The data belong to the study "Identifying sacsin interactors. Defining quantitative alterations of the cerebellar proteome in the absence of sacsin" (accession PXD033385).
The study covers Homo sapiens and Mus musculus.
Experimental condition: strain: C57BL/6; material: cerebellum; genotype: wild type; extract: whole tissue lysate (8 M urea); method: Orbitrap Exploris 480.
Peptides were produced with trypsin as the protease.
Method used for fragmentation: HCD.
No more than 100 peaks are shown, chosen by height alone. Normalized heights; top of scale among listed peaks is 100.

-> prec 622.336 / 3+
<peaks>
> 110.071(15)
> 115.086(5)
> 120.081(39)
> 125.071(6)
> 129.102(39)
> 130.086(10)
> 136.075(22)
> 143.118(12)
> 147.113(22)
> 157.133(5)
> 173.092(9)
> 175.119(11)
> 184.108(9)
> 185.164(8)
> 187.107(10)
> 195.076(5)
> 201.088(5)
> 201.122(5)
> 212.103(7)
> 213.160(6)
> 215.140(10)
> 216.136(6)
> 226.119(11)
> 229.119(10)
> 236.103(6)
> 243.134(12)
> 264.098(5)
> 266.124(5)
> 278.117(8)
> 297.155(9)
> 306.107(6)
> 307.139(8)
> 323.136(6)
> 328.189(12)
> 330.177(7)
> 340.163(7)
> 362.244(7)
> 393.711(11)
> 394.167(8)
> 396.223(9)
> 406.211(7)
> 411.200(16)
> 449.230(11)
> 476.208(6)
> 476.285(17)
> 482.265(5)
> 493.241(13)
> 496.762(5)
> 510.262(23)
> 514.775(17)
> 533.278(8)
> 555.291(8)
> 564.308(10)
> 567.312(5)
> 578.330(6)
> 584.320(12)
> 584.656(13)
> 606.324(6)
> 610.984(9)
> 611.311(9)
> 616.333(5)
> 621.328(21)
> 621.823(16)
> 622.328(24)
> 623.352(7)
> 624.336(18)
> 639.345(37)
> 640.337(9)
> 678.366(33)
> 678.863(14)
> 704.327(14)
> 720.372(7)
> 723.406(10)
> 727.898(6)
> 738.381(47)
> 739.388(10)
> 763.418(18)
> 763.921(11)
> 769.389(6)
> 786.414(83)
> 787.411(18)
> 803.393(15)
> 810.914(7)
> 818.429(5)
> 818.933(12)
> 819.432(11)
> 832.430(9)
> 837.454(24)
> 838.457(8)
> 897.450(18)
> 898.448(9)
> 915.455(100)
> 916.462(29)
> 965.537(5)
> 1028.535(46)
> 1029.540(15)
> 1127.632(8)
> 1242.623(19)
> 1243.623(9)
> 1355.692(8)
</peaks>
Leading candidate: NPQAVLDVLEFYNSKK
Estimated confidence: probable
Next best: none close
Mods: none
Monoisotopic mass: 1863.9731 Da
Matched intensity: 76%
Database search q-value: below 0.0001
Order not shown by the fragments: S14-K15
Fragment matches: imm(F) 120.081; y1-H2O 129.102; y1-NH3 130.086; imm(Y) 136.075; y1 147.113; a2 184.108; internal VL-CO 185.164; b2-NH3 195.076; internal LD-CO 201.122; b2 212.103; internal VL 213.160; internal LE-CO 215.140; internal SK 216.136; internal PQ 226.119; internal LD 229.119; internal LE 243.134; internal PQA 297.155; b3-NH3 323.136; internal VLD 328.189; internal NSK 330.177; b3 340.163; y3 362.244; y6 2+ 393.711; b4-NH3 394.167; internal PQAV 396.223; b4 411.200; y7-H2O 2+ 449.230; y4 476.285; b5-NH3 493.241; b5 510.262; y8 2+ 514.775; y9 2+ 564.308; y15 3+ 584.320; y15 3+ M+1 584.656; b6-NH3 606.324; precursor-H2O 3+ 616.333; internal PQAVLD 624.336; y5 639.345; y11 2+ 678.366; y11 2+ M+1 678.863; b7-H2O 720.372; y12 2+ 727.898; b7 738.381; b7 M+1 739.388; y13 2+ 763.418; y13 2+ M+1 763.921; y6-NH3 769.389; y6 786.414; y6 M+1 787.411; y14-H2O 2+ 818.429; y14-NH3 2+ 818.933; y14-NH3 2+ M+1 819.432; b8 837.454; b8 M+1 838.457; y7-H2O 897.450; y7-H2O M+1 898.448; y7 915.455; y7 M+1 916.462; y8 1028.535; y8 M+1 1029.540; y10 1242.623; y10 M+1 1243.623